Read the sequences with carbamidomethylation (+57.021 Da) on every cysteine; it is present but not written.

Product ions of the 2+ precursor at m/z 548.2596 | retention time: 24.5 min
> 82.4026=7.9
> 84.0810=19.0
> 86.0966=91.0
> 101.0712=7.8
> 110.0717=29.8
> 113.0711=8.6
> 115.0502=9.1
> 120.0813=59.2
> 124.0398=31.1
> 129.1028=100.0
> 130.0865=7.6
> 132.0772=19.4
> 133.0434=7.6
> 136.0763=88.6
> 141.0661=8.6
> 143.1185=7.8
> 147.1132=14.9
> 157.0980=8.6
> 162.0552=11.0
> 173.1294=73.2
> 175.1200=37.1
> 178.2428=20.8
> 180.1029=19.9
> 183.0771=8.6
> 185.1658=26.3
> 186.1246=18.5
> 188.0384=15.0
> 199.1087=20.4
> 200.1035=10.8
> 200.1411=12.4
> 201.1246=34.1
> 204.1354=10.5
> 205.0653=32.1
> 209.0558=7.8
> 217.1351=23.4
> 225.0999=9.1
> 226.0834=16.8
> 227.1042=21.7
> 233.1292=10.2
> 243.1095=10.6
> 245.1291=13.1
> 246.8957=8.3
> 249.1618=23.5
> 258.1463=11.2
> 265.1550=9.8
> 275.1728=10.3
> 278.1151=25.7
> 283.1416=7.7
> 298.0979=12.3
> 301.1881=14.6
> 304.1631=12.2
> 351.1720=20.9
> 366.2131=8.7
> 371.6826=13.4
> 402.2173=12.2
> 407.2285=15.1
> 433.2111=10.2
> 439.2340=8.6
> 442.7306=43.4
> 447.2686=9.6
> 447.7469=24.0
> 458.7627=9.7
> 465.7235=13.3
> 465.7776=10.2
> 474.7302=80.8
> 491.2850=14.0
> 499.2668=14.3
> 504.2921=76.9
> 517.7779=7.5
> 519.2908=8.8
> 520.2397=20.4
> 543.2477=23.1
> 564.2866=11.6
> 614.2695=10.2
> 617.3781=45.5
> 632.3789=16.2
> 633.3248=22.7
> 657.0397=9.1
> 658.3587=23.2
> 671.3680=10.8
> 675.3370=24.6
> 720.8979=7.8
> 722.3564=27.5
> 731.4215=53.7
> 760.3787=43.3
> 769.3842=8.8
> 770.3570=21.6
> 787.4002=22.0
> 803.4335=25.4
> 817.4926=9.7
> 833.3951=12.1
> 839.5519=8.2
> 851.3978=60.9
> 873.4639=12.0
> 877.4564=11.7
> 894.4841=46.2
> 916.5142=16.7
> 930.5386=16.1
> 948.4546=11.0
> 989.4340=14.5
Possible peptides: {"FPEGTNVM(+15.99)GK": "99%"}
Theoretical neutral mass: 1094.5066 Da
Precursor error: -1.8 ppm
Explained intensity: 28%
Bonds covered: 7 of 9
Precursor neutral mass: 1094.505 Da
Residues the ladder does not order: G4-T5, N6-V7
Ion assignments:
147.1132  y1
204.1354  y2
351.1720  y3
564.2866  y5
722.3564  y7
851.3978  y8
948.4546  y9
474.7302  y9++
245.1291  b2
129.1028  y1-H2O
130.0865  y1-NH3
186.1246  y2-H2O
433.2111  y4-NH3
658.3587  y7-CH4SO
787.4002  y8-CH4SO
833.3951  y8-H2O
442.7306  y9-CH4SO++
465.7235  y9-H2O++
217.1351  a2
84.0810  imm. K-NH3
120.0813  imm. F
Probable second peptide in the scan: SLYNLGGSKR [z=2] - y1 175.1200, b2 201.1246, y4 447.2686, y5 504.2921, y6 617.3781, y7 731.4215, y8 894.4841

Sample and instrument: The sample comes from Prevotella intermedia ATCC 25611 = DSM 20706. Experimental condition: strain: ATCC 25611; medium: brain-heart infusion and tryptic soy broth with hemin, vitamin K and cysteine; time: 24 h growth. The proteins had been digested by trypsin. MS instrument: Orbitrap Fusion Lumos.